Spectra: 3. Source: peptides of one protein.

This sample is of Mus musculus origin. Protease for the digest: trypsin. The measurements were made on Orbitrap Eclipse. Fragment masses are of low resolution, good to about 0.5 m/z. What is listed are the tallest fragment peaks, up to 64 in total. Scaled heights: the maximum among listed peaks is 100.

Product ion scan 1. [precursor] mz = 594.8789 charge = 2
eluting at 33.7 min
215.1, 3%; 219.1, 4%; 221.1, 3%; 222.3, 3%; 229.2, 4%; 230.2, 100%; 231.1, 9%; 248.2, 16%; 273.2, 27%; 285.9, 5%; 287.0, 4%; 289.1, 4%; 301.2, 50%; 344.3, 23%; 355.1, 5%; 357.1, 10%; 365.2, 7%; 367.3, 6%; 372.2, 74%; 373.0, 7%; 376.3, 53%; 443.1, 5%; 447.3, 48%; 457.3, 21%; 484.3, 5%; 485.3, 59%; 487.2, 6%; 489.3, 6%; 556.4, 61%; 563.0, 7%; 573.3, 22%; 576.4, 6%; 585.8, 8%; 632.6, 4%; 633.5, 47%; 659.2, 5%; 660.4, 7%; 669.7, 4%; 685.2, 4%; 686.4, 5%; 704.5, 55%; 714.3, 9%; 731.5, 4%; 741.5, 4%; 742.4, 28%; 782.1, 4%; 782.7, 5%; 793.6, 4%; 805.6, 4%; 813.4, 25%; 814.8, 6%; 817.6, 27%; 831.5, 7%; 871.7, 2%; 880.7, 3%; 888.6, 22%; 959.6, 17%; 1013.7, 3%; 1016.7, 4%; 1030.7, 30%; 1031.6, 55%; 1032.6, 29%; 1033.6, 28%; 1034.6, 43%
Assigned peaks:
376.3: y1+
447.3: y2+
633.5: y3+
704.5: y4+
817.6: y5+
888.6: y6+
301.2: b1+
372.2: b2+
485.3: b3+
556.4: b4+
742.4: b5+
813.4: b6+
686.4: y4-H2O+
273.2: a1+
344.3: a2+
457.3: a3+
373.0: b2+ 13C
Suggested sequence: (tmt)-AAIAWAK(tmt)
Probability correct: 0.99
Competing matches: none

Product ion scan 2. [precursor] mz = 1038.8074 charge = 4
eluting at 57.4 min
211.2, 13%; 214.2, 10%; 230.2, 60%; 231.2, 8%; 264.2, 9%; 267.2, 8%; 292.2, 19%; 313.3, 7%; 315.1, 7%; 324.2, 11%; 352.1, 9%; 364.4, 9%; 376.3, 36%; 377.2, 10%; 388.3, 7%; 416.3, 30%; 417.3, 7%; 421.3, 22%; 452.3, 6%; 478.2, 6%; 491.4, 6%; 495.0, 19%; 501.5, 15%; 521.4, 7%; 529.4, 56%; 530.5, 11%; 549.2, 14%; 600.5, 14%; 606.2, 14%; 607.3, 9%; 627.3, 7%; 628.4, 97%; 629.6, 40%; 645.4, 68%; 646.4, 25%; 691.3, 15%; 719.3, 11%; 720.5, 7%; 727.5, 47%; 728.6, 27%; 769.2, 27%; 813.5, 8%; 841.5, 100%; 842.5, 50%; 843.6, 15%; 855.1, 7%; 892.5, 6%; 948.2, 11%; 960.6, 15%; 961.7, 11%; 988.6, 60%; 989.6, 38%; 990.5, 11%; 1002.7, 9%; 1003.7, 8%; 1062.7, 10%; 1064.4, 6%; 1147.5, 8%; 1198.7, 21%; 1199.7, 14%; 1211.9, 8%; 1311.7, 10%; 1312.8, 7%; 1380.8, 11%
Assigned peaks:
376.3: y1+
491.4: y2+
645.4: y4+
1002.7: y5+
1380.8: y8+
769.2: y10++
855.1: y12++
416.3: b2+
529.4: b3+
628.4: b4+
727.5: b5+
364.4: b5++
841.5: b6+
421.3: b6++
988.6: b7+
495.0: b7++
1198.7: b9+
1311.7: b10+
388.3: a2+
600.5: a4+
813.5: a6+
960.6: a7+
948.2: y14++ or y24+++
377.2: y1+ 13C
417.3: b2+ 13C
530.5: b3+ 13C
629.6: b4+ 13C
646.4: y4+ 13C
728.6: b5+ 13C
842.5: b6+ 13C
989.6: b7+ 13C
1199.7: b9+ 13C
1312.8: b10+ 13C
Suggested sequence: (tmt)-GELVVNFPLIPGHEGAGIVESVGDGVC(cam)SMK(tmt)PGDK(tmt)
Probability correct: 0.99
Competing matches: none

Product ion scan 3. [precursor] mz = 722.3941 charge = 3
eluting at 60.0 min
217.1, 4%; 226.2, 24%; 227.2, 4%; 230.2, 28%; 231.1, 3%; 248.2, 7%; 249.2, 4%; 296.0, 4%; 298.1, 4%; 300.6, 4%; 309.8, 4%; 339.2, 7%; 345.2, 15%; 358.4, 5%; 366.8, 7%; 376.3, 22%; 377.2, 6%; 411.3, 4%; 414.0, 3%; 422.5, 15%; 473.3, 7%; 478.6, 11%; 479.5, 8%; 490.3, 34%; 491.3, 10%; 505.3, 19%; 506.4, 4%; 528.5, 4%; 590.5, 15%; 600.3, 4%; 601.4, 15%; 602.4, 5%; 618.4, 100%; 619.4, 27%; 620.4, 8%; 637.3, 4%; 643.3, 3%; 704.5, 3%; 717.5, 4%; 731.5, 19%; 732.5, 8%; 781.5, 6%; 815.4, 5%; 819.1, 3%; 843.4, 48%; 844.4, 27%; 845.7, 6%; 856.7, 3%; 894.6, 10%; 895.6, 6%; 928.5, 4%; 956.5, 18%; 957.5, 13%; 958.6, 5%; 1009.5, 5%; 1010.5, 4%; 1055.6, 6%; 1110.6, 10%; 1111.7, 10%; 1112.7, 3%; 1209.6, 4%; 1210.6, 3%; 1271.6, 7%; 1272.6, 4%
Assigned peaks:
376.3: y1+
490.3: y2+
618.4: y3+
731.5: y4+
894.6: y5+
1009.5: y6+
1110.6: y7+
1209.6: y8+
345.2: b1+
843.4: b5+
956.5: b6+
1055.6: b7+
528.5: b7++
1271.6: b9+
473.3: y2-NH3+
601.4: y3-NH3+
590.5: a3+
815.4: a5+
928.5: a6+
505.3: b2+ or y6++
377.2: y1+ 13C
491.3: y2+ 13C
602.4: y3-NH3+ 13C
619.4: y3+ 13C
732.5: y4+ 13C
844.4: b5+ 13C
957.5: b6+ 13C
1210.6: y8+ 13C
1272.6: b9+ 13C
Suggested sequence: (tmt)-DC(cam)IPQIVTDYLQNK(tmt)
Probability correct: 0.99
Competing matches: none

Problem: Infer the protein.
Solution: Alcohol dehydrogenase 6A (class V) (Adh6a, E9Q5Z6).

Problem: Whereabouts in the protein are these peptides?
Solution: AAIAWAK (12-18), GELVVNFPLIPGHEGAGIVESVGDGVCSMKPGDK (56-89), DCIPQIVTDYLQNK (327-340).

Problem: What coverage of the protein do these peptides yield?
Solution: 55 out of 375 residues (15%).